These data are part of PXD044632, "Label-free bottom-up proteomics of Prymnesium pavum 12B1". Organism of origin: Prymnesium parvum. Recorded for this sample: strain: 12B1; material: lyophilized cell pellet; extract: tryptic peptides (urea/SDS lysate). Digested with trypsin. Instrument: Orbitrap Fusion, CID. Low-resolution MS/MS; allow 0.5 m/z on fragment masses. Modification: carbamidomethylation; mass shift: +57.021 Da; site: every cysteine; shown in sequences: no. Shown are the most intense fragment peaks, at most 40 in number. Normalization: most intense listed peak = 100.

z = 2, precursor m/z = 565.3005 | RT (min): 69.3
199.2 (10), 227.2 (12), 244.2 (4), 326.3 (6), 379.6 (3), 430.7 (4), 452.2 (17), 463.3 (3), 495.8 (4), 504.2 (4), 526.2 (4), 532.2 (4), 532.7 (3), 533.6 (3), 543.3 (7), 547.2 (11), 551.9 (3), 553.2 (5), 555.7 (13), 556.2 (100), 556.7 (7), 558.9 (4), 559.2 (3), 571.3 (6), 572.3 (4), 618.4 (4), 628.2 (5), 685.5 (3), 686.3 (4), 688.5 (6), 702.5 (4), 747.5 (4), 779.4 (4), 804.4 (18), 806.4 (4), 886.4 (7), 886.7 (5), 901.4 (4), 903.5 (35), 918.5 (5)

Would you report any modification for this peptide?
No reportable modification.

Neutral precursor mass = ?
That works out to 1128.586 Da: (m/z − 1.00728) × 2.

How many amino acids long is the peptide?
9 amino acid residues.

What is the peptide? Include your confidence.
LIVGEEWQR
ID confidence: 99%
Lower-ranked matches: none

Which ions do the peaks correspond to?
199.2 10 a(2)
227.2 12 b(2)
244.2 4 unassigned
326.3 6 b(3)
379.6 3 unassigned
430.7 4 unassigned
452.2 17 y(7) 2+
463.3 3 unassigned
495.8 4 unassigned
504.2 4 unassigned
526.2 4 unassigned
532.2 4 unassigned
532.7 3 unassigned
533.6 3 unassigned
543.3 7 unassigned
547.2 11 unassigned
551.9 3 unassigned
553.2 5 unassigned
555.7 13 unassigned
556.2 100 precursor-H2O 2+
556.7 7 unassigned
558.9 4 unassigned
559.2 3 unassigned
571.3 6 unassigned
572.3 4 unassigned
618.4 4 y(4)
628.2 5 unassigned
685.5 3 unassigned
686.3 4 unassigned
688.5 6 unassigned
702.5 4 unassigned
747.5 4 y(5)
779.4 4 unassigned
804.4 18 y(6)
806.4 4 unassigned
886.4 7 y(7)-NH3
886.7 5 unassigned
901.4 4 unassigned
903.5 35 y(7)
918.5 5 unassigned

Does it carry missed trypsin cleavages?
None were missed.

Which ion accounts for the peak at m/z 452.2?
Peak m/z 452.2 -> y(7) 2+: the last 7 residues (VGEEWQR), charge 2+.

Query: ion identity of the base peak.
The peak at m/z 556.2 belongs to precursor-H2O 2+, i.e. the whole peptide after loss of water.

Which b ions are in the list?
b2 and b3.